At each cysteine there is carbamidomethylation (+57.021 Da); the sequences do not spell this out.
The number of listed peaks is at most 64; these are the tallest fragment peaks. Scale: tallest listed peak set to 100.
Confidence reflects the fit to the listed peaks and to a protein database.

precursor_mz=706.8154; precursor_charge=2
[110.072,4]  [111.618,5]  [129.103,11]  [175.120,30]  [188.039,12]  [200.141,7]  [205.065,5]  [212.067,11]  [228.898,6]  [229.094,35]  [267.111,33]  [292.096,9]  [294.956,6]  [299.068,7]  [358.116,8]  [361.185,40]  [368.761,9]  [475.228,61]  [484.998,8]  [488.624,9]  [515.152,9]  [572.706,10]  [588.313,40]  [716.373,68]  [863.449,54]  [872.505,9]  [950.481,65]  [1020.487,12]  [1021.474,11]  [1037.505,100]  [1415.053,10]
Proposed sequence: GNGM[Oxidation]SSFQLNGER [very strong, 99%]
Mods: oxidation on M4
Monoisotopic mass: 1411.6150 Da
Share of listed intensity explained: 76%
Bonds covered: 9 of 12
From protein: Mitogen-activated protein kinase kinase kinase kinase 3 (MAP4K3, Q8IVH8)
Location: 492-504
Order not shown by the fragments: G1-G3, G11-E12
Annotation: 175.120 -> y1, 205.065 -> internal GM[Oxidation], 212.067 -> b3-NH3, 229.094 -> b3, 292.096 -> internal GM[Oxidation]S, 358.116 -> b4-H2O, 361.185 -> y3, 475.228 -> y4, 588.313 -> y5, 716.373 -> y6, 863.449 -> y7, 950.481 -> y8, 1020.487 -> y9-NH3, 1037.505 -> y9

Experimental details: Sampled organism(s): Homo sapiens. Note that fragmentation was by HCD.